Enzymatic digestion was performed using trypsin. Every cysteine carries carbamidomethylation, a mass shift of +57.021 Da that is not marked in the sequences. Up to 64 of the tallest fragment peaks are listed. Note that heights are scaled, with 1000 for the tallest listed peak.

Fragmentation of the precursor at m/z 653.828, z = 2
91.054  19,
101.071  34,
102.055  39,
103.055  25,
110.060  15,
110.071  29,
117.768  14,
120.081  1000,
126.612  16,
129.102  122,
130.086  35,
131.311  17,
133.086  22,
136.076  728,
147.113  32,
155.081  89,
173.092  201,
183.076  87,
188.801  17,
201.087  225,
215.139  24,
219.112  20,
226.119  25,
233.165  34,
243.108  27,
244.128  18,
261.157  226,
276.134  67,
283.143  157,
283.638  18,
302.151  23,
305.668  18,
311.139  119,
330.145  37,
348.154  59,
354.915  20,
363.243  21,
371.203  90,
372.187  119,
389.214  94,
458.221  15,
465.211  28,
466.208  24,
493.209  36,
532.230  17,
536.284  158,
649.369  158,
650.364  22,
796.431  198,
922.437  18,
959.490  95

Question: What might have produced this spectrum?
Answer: EAFYFLFQNK, 99%

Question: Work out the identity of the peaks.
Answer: 147.11 [y1] | 261.16 [y2] | 389.21 [y3] | 536.28 [y4] | 649.37 [y5] | 796.43 [y6] | 959.49 [y7] | 201.09 [b2] | 348.15 [b3] | 129.10 [y1-18] | 130.09 [y1-17] | 244.13 [y2-17] | 371.20 [y3-18] | 372.19 [y3-17] | 183.08 [b2-18] | 330.15 [b3-18] | 493.21 [b4-18] | 102.06 [a1] | 173.09 [a2] | 219.11 [int AF] | 243.11 [int QN] | 276.13 [int FQ] | 283.14 [int FY-28] | 311.14 [int FY] | 101.07 [Q immonium] | 120.08 [F immonium] | 136.08 [Y immonium]

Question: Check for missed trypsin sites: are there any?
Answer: Missed sites: 0.

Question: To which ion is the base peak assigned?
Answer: Identity of m/z 120.081: F immonium - the immonium ion of phenylalanine.

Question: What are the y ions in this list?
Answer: y1, y2, y3, y4, y5, y6 and y7.